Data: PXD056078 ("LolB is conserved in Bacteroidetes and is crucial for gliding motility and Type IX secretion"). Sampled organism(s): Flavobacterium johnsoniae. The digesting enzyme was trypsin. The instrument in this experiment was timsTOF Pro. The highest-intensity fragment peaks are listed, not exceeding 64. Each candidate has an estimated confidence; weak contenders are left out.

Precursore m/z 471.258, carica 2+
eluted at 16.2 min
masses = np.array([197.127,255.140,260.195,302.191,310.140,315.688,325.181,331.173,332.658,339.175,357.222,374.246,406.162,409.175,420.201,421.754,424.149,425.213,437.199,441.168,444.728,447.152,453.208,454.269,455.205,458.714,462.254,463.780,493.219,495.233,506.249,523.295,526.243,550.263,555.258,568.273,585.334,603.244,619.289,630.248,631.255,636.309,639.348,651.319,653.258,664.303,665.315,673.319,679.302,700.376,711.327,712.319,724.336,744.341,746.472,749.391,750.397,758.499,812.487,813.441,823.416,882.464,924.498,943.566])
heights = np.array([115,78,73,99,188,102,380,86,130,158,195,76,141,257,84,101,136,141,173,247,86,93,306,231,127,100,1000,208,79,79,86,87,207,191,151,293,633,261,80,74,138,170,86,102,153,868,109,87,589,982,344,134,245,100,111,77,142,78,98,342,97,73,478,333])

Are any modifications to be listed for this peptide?
None.

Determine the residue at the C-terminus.
Residue: lysine (K).

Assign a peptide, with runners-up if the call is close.
QLDNPNIK (95%)

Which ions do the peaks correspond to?
260.20 is y2, 374.25 is y3, 453.21 is b4-H2O, 454.27 is y4-NH3, 462.25 is precursor-H2O^2, 550.26 is b5-H2O, 568.27 is b5, 585.33 is y5, 664.30 is b6-H2O, 700.38 is y6, 813.44 is y7

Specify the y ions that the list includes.
y2, y3, y5, y6 and y7.

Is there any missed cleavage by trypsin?
Zero.

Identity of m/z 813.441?
m/z 813.441: y7, the last 7 residues (LDNPNIK), charge 1+.